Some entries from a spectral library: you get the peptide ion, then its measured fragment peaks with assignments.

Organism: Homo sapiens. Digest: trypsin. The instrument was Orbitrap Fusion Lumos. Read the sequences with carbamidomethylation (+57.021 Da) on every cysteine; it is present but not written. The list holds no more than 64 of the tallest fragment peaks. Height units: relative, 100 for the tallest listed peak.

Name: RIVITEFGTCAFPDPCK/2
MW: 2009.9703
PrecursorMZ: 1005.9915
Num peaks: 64
178.219 2
213.086 3 PD internal
230.095 7 PC-CO internal
258.090 20 PC internal
276.100 4
289.132 3 y2-H2O
290.116 1 y2-NH3
307.143 16 y2
310.140 2 PDP internal
313.187 3
369.260 2 b3
386.185 6 y3-H2O
404.196 100 y3
406.195 3
442.174 2
454.348 2 a4
458.766 1 b8++
470.170 3 PDPC internal
482.346 4 b4
519.224 4 y4
534.800 1
535.299 2
580.803 1
583.393 2 b5
598.268 2 y5-H2O
616.276 30 y5
712.435 7 b6
763.343 6 y6
834.395 2
859.505 4 b7
916.523 2 b8
960.487 1
994.411 1 y8
996.998 2
997.482 4 parent-NH3++
998.499 2
999.567 1 b9-H2O
1017.573 4 b9
1086.589 1
1149.598 2
1152.477 1 y10
1177.606 4 b10
1220.648 10 a11
1222.634 1
1231.604 1 b11-NH3
1232.620 2
1248.641 13 b11
1299.548 2 y11
1349.667 1
1350.692 2
1351.704 2
1367.716 34 a12
1378.686 3 b12-NH3
1395.708 37 b12
1510.794 2
1519.818 1
1530.637 1
1535.804 4
1536.800 4
1563.787 2
1565.737 1
1590.765 6 b14-NH3
1607.789 60 b14
1882.896 1
Assignment confidence: 99%

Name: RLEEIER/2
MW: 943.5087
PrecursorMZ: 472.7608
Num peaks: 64
102.054 20 immonium E
110.071 9
112.086 13 immonium R-NH3
115.086 11
116.070 9
120.080 11
129.101 67
130.086 19
136.075 21
147.112 40
157.108 12 y1-H2O
158.091 18 y1-NH3
159.091 10
171.075 7
173.128 12
175.118 100 y1
178.195 40
183.148 8
201.123 11
215.138 12
225.171 7
228.171 9
241.129 7
246.180 36
258.161 9
269.123 11
287.133 7 y2-NH3
345.222 11
371.238 8 a3
390.675 11
399.235 10 b3
407.750 13
417.243 15 y3
443.235 12
463.266 17
463.760 24 parent-H2O++
464.248 87 parent-NH3++
528.276 35 b4
530.304 36
546.288 13 y4
551.323 7
569.336 7
575.623 7
580.371 8
610.398 6
617.335 55
634.271 13
641.363 20 b5
670.387 12
674.387 18
675.324 12 y5
683.280 9
698.381 83
704.352 9
730.428 9
742.406 20 a6
753.370 7 b6-NH3
769.453 16
770.405 50 b6
787.433 8
788.413 32 y6
797.445 16
817.435 15
885.469 16
Assignment confidence: 85%
Competing matches: RLEELER (prob. 5%); RIEELER (prob. 5%)

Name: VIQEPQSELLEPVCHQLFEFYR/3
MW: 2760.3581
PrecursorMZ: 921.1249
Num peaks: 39
157.835 6
159.622 6
185.164 55 a2
213.159 21 b2
226.118 31 PQ internal
230.114 14 QE-CO internal
240.098 14 QE-H2O internal
241.082 12
242.149 14 IQ internal
251.279 9
258.108 28 QE internal
283.840 9
313.151 17 PQS internal
341.218 36 b3
442.194 20 EPQS internal
485.255 12 y3
555.277 18 PQSEL internal
614.305 10 y4
668.362 11 PQSELL internal
748.362 19 y11++
761.359 12 y5
765.045 10
797.401 13
803.858 11
804.387 10
874.446 14 y6
926.466 13
1002.503 18 y7
1034.006 14 y16++
1139.566 18 y8
1146.568 22 y18++
1147.063 52 y18++ isotope
1203.066 9
1266.593 9 y20-NH3++
1299.586 24 y9
1495.714 100 y11
1624.757 31 y12
1737.849 16 y13
1738.840 20 y13 isotope
Assignment confidence: 99%